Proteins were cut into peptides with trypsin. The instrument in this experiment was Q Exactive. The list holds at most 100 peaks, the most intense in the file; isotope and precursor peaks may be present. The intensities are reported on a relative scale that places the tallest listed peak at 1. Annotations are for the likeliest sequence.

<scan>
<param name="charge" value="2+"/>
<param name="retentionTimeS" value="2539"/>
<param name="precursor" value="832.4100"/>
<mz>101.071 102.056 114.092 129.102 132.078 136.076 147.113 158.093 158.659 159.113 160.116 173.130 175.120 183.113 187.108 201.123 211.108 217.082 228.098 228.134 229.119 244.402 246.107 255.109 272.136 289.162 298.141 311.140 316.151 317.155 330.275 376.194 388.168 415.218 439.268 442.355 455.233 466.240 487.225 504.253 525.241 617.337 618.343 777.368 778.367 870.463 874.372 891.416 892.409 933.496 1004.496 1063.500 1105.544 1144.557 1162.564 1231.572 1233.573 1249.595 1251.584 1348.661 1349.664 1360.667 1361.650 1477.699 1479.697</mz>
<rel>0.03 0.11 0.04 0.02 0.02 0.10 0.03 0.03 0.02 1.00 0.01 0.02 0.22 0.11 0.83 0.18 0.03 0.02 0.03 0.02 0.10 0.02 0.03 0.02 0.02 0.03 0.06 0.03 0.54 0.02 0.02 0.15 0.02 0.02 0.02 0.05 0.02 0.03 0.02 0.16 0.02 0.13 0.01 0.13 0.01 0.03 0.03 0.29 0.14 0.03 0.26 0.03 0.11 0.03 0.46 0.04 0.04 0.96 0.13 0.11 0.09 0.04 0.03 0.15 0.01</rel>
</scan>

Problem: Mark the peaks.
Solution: Q immonium = 101.07, E immonium = 102.06, y1-NH3 = 158.09, a2 = 159.11, a2 isotope = 160.12, y1 = 175.12, b2 = 187.11, int(VE-CO) = 201.12, int(VE-H2O) = 211.11, int(SGT-H2O) = 228.10, int(LN) = 228.13, int(VE) = 229.12, int(SGT) = 246.11, y2-NH3 = 272.14, y2 = 289.16, b3-H2O = 298.14, b3 = 316.15, b3 isotope = 317.16, y3 = 376.19, int(LNC(+57.02)) = 388.17, b4 = 415.22, y4-NH3 = 487.23, y4 = 504.25, y5 = 617.34, y5 isotope = 618.34, y6 = 777.37, y6 isotope = 778.37, y7 = 891.42, y8 = 1004.50, y9 = 1105.54, y10-H2O = 1144.56, y10 = 1162.56, y11 = 1249.60, y12 = 1348.66, y12 isotope = 1349.66, y13 = 1477.70

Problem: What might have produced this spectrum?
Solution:
- SVEVSGTLNC(+57.02)LQSNR [99%]

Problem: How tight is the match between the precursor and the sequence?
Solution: The calculated m/z comes out at 832.4070, for an error of +3.6 ppm.

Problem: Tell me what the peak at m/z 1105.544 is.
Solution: The ion at m/z 1105.544 is y9, corresponding to the last 9 residues (TLNCLQSNR), charge 1+.

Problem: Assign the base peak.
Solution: You are looking at a2 at m/z 159.113, which corresponds to the first 2 residues (SV), charge 1+, minus CO.